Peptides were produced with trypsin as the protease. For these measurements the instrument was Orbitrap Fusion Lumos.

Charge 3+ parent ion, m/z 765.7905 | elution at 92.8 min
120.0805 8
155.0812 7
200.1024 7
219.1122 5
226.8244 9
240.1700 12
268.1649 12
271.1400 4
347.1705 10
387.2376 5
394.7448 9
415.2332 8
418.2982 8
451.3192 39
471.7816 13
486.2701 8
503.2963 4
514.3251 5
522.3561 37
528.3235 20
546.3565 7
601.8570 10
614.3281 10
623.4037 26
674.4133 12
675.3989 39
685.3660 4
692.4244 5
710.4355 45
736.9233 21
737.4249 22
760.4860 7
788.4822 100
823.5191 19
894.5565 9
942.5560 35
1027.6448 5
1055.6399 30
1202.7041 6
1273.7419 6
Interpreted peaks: [(451.3192, "y1"), (522.3561, "y2"), (623.4037, "y3"), (710.4355, "y4"), (823.5191, "y5"), (894.5565, "y6"), (418.2982, "b1"), (546.3565, "b2"), (675.3989, "b3"), (788.4822, "b4"), (942.5560, "b6"), (1055.6399, "b7"), (1202.7041, "b8"), (1273.7419, "b9"), (692.4244, "y4-H2O"), (503.2963, "y7-NH3²⁺"), (760.4860, "a4"), (1027.6448, "a7"), (155.0812, "int PG"), (200.1024, "int AQ"), (219.1122, "int FA"), (268.1649, "int LPG"), (271.1400, "int AQA"), (347.1705, "int FAQ"), (415.2332, "int PGIF"), (486.2701, "int PGIFA"), (614.3281, "int PGIFAQ"), (120.0805, "imm. F")]
Best hit: [+304.2071]-IQELPGIFAQALSTAK[+304.2071]
Certainty: 99%
Mods: a TMTpro tag on the N-terminus and a TMTpro tag on K16; Error: +0.1 ppm; Intensity explained: 78%